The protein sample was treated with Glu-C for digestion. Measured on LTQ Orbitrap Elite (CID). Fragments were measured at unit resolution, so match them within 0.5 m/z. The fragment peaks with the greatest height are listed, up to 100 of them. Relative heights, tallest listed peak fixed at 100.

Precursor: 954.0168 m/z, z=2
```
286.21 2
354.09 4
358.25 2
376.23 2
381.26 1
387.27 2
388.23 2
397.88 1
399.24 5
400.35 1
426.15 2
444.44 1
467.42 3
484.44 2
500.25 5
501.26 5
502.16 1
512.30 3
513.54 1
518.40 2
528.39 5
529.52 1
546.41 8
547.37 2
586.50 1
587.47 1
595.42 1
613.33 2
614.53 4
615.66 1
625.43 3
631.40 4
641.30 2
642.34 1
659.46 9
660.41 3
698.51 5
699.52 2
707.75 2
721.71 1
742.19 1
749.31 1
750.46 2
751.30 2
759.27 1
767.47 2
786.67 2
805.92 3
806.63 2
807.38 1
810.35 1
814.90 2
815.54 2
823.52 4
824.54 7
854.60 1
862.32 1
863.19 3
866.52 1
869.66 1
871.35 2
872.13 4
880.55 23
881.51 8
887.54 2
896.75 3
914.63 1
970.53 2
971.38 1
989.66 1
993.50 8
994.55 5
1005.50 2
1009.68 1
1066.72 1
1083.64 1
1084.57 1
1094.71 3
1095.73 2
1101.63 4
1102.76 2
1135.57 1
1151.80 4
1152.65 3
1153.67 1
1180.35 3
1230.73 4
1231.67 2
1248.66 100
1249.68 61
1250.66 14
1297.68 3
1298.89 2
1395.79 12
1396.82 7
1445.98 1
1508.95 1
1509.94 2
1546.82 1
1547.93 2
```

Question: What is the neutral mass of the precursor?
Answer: Computed: 1906.019 Da. Method: (m/z − 1.00728) × 2.

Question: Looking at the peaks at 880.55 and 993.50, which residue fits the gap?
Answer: Here the gap is 112.95, a match for leucine or isoleucine (L/I) with its residue mass of 113.08.

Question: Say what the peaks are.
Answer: y7 (823.52); y8 (880.55); y9 (993.50); y10 (1094.71); y11 (1151.80); y12 (1248.66); y13 (1395.79); y13^2 (698.51); b4 (399.24); b5 (512.30); b6 (659.46); b13 (1297.68); y12-H2O (1230.73); a6 (631.40); b4+i (400.35); b6+i (660.41); y8+i (881.51); y9+i (994.55); y10+i (1095.73); y11+i (1152.65); y12+i (1249.68); y13+i (1396.82)

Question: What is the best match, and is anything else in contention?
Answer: LGLDLFPGTLGGRFTTIE
ID confidence: 99%

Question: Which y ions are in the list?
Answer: y7, y8, y9, y10, y11, y12 and y13.

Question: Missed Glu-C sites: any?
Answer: No.

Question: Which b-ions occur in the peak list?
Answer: b4, b5, b6 and b13.